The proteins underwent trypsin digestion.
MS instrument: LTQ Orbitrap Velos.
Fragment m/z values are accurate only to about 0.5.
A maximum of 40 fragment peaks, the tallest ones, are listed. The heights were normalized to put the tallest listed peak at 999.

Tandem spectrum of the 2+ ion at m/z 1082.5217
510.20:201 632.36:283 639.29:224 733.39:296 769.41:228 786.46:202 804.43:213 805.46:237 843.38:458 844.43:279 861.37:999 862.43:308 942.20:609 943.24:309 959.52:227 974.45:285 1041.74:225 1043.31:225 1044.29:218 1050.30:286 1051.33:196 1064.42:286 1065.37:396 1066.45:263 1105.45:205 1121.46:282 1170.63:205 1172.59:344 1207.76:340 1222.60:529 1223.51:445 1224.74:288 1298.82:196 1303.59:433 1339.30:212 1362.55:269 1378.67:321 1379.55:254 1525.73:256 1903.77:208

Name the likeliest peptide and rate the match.
[Gln->pyro-Glu]-QGVLEEFGVTM[Oxidation]IGATADAIDK (confidence 99%)

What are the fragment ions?
y6+ at 632.36, y7+ at 733.39, y8+ at 804.43, y9+ at 861.37, y10+ at 974.45, y11+ at 1121.46, y12+ at 1222.60, y14+ at 1378.67, y15+ at 1525.73, b5+ at 510.20, b6+ at 639.29, b8+ at 843.38, b12+ at 1303.59, b7-NH3+ at 769.41, b11-H2O+ at 1172.59, b7+ or y8-H2O+ at 786.46, y9+ 13C at 862.43, y12+ 13C at 1223.51, y14+ 13C at 1379.55

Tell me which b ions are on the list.
b5, b6, b8 and b12.

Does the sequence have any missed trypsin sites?
None present.

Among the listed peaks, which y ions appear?
y6, y7, y8, y9, y10, y11, y12, y14 and y15.

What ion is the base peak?
At m/z 861.37: y9+, corresponding to the last 9 residues (GATADAIDK), charge 1+.